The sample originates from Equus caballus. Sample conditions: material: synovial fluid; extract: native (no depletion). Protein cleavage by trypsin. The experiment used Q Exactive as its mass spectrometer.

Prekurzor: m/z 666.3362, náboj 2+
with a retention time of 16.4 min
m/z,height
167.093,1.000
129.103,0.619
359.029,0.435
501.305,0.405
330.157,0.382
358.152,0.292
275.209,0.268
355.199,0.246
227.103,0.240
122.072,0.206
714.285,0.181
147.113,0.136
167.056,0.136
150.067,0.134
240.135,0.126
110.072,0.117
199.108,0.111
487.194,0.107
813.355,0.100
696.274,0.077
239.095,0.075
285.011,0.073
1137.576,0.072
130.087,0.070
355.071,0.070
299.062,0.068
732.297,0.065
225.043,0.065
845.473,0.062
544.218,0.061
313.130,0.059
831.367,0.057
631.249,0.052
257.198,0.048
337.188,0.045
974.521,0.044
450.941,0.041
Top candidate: (cam)-HYEGSTVPEKK (prob. 0.70); alternatively H(cam)YEGSTVPEKK (prob. 0.20)
Species: Equus caballus
Labelled peaks under the best match: 147.11 is y1; 275.21 is y2; 501.31 is y4; 845.47 is y8; 974.52 is y9; 1137.58 is y10; 358.15 is b2; 487.19 is b3; 544.22 is b4; 631.25 is b5; 732.30 is b6; 831.37 is b7; 129.10 is y1-H2O; 130.09 is y1-NH3; 257.20 is y2-H2O; 714.29 is b6-H2O; 813.36 is b7-H2O; 167.09 is a1; 330.16 is a2; 199.11 is int. PE-CO; 227.10 is int. PE; 337.19 is int. PEK-H2O; 355.20 is int. PEK; 110.07 is H immonium